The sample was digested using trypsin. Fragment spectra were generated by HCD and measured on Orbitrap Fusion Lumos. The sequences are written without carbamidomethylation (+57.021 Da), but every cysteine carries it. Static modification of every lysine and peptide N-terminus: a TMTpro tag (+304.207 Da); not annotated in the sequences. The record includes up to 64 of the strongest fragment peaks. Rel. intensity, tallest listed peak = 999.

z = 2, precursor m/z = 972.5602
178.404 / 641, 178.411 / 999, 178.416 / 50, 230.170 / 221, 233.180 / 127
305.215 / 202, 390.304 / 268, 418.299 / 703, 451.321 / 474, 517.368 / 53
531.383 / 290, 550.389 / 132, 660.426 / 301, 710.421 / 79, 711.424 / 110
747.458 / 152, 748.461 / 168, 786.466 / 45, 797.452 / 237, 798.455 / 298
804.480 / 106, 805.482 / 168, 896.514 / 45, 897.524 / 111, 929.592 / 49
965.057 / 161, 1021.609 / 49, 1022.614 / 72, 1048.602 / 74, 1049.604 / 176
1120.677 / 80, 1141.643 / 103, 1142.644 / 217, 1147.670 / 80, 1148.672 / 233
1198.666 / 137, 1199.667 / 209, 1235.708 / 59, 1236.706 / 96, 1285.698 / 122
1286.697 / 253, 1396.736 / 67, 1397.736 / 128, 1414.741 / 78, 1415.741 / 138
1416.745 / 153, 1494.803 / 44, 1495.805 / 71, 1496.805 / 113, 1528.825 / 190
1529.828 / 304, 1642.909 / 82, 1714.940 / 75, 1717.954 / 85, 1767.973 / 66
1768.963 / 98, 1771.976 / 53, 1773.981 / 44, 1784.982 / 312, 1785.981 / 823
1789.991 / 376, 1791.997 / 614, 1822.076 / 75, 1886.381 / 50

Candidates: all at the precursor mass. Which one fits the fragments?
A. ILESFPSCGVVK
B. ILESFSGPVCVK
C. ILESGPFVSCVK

C.

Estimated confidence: 0.99
Peaks accounted for: 451.321 [y1] | 550.389 [y2] | 710.421 [y3] | 797.452 [y4] | 896.514 [y5] | 418.299 [b1] | 531.383 [b2] | 660.426 [b3] | 747.458 [b4] | 804.480 [b5] | 1048.602 [b7] | 1147.670 [b8] | 786.466 [b5-18] | 390.304 [a1] | 305.215 [cleaved tag]